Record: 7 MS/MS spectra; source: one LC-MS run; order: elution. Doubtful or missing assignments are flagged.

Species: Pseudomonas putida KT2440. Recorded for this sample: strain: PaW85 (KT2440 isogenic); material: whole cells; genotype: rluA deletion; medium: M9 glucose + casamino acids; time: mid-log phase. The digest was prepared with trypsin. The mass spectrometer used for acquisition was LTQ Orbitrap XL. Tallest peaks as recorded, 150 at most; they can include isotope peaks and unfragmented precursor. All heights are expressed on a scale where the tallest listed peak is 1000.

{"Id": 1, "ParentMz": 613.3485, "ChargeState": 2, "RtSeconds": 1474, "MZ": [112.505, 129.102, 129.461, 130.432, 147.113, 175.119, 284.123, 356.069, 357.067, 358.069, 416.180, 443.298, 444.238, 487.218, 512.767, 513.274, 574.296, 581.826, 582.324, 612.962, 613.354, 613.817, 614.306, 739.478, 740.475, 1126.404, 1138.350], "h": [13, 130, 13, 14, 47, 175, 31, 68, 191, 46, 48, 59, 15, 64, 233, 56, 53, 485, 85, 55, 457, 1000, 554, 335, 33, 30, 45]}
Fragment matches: 129.102 y1-H2O | 147.113 y1 | 284.123 b3-H2O | 416.180 b4 | 443.298 y4 | 487.218 b5 | 613.354 p²⁺ | 739.478 y7 | 740.475 y7+i
Putative IDs:
- DSVNAPAKPAKK - 90%
Modified residues: none
Bonds covered: 4 of 11
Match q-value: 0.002
Species: Pseudomonas putida
Measured neutral mass: 1224.682 Da
Order taken from the database: D1-N4, P6-K8, P9-K11

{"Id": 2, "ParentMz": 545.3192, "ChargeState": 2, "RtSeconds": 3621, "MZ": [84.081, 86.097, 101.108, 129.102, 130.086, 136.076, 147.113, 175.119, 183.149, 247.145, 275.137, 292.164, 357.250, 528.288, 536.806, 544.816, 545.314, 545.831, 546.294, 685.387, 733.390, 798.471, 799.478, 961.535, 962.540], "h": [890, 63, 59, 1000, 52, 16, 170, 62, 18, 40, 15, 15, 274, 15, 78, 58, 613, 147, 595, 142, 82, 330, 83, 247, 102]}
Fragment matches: 84.081 imm. K-NH3 | 86.097 imm. L/I | 101.108 a1 | 129.102 y1-H2O | 130.086 y1-NH3 | 136.076 imm. Y | 147.113 y1 | 275.137 b2-NH3 | 292.164 b2 | 357.250 y3 | 536.806 p-NH3²⁺ | 685.387 y6 | 733.390 b6 | 798.471 y7 | 799.478 y7+i | 961.535 y8 | 962.540 y8+i
Putative IDs:
- KYLAEQPLK - 99%
Modified residues: none
Bonds covered: 5 of 8
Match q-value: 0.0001
Species: Pseudomonas putida
Measured neutral mass: 1088.624 Da
Order taken from the database: A4-Q6, P7-L8

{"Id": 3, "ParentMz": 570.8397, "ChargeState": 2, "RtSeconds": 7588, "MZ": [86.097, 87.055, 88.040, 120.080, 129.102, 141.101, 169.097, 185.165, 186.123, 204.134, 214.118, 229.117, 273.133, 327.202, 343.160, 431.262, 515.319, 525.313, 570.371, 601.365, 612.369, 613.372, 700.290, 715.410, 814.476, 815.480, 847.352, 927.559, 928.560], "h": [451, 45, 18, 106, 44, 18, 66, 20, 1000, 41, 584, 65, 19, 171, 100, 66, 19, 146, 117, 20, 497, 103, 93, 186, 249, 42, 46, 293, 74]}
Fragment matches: 86.097 imm. L/I | 87.055 a1 | 129.102 y1-H2O | 186.123 a2 | 204.134 y2 | 214.118 b2 | 327.202 b3 | 431.262 y4 | 601.365 y6 | 715.410 y7 | 814.476 y8 | 815.480 y8+i | 927.559 y9 | 928.560 y9+i
Putative IDs:
- NVIVNGINIGK - 99%
Modified residues: none
Bonds covered: 6 of 10
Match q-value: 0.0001
Measured neutral mass: 1139.665 Da
Order taken from the database: N1-V2, G6-I7, N8-I9, G10-K11

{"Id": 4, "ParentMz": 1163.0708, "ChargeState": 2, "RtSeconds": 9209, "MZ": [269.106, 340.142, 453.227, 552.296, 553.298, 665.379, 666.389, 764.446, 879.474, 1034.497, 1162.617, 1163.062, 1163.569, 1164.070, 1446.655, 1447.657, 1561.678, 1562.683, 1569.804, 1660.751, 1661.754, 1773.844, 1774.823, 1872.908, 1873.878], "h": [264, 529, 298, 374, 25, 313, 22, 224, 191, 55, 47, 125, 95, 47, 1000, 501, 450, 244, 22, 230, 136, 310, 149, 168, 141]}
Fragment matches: 269.106 b2 | 340.142 b3 | 453.227 b4 | 552.296 b5 | 553.298 b5+i | 665.379 b6 | 764.446 b7 | 879.474 b8 | 1034.497 y9 | 1163.062 p²⁺ | 1163.569 p²⁺+i | 1164.070 p²⁺+2i | 1446.655 y13 | 1447.657 y13+i | 1561.678 y14 | 1562.683 y14+i | 1660.751 y15 | 1661.754 y15+i | 1773.844 y16 | 1872.908 y17
Putative IDs:
- MHAIVLVDPAEDQAFEQGQAR - 90%
Modified residues: none
Bonds covered: 8 of 20
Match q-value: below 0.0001
Species: Pseudomonas putida
Measured neutral mass: 2324.127 Da
Order taken from the database: M1-H2, P9-D12, Q13-R21

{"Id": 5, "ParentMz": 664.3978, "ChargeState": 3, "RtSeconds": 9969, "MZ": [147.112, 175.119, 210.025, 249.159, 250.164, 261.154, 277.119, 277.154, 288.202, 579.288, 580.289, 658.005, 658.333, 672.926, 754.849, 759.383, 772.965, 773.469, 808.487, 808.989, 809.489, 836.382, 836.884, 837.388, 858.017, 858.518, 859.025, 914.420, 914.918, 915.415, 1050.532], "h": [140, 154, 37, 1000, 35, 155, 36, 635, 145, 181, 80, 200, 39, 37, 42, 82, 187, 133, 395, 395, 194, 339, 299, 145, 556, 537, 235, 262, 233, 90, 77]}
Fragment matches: 147.112 y1 | 249.159 a2 | 250.164 a2+i | 261.154 y2 | 277.154 b2 | 672.926 y12²⁺ | 772.965 y14²⁺ | 773.469 y14²⁺+i | 808.487 y15²⁺ | 808.989 y15²⁺+i | 809.489 y15²⁺+2i | 858.017 y16²⁺ | 858.518 y16²⁺+i | 859.025 y16²⁺+2i
Putative IDs:
- YLVAAEHAGLRPLLLLNK - 45%
- YLVAAEHAGIRPLLLLNK - 45%
Measured neutral mass: 1990.172 Da

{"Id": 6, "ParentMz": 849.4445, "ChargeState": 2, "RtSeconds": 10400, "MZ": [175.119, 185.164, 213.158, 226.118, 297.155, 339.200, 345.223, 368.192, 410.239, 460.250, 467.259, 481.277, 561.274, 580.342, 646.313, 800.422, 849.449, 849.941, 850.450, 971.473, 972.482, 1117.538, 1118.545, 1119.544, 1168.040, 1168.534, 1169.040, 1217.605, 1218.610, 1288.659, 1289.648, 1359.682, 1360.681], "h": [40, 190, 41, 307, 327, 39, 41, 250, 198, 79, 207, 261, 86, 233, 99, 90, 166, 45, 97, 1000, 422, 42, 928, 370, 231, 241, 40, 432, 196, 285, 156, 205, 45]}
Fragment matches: 175.119 y1 | 226.118 PQ internal | 297.155 PQA internal | 339.200 b3 | 345.223 y3 | 368.192 PQAA internal | 410.239 b4 | 460.250 y4 | 467.259 PQAAV internal | 481.277 b5 | 580.342 b6 | 646.313 y6 | 849.449 p²⁺ | 971.473 y9 | 972.482 y9+i | 1118.545 y10 | 1119.544 y10+i | 1217.605 y11 | 1218.610 y11+i | 1288.659 y12 | 1359.682 y13 | 1360.681 y13+i
Putative IDs:
- LPQAAVFPLDADDVAR - 99%
Modified residues: none
Bonds covered: 9 of 15
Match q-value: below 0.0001
Species: Pseudomonas putida
Measured neutral mass: 1696.874 Da
Order taken from the database: L1-Q3, P8-D10, A11-D12, V14-A15

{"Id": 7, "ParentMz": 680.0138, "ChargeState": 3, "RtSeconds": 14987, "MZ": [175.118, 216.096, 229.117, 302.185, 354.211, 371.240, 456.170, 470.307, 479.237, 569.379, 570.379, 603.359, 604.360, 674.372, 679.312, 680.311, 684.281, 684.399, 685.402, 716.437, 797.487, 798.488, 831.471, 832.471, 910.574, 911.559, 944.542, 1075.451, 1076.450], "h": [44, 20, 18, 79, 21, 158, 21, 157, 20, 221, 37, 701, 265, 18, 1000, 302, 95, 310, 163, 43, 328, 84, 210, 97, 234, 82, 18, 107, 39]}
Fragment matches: 175.118 y1 | 216.096 b2 | 229.117 LD internal | 354.211 y3-NH3 | 371.240 y3 | 470.307 y4 | 569.379 y5 | 570.379 y5+i | 684.399 y6 | 685.402 y6+i | 797.487 y7 | 798.488 y7+i | 910.574 y8
Putative IDs:
- NTFMNFNC[Carbamidomethyl]VILDVVPVR - 99%
Modified residues: carbamidomethylation on C8
Bonds covered: 8 of 16
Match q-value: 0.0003
Species: Pseudomonas putida
Measured neutral mass: 2037.020 Da
Order taken from the database: N1-T2, F3-V9, P15-V16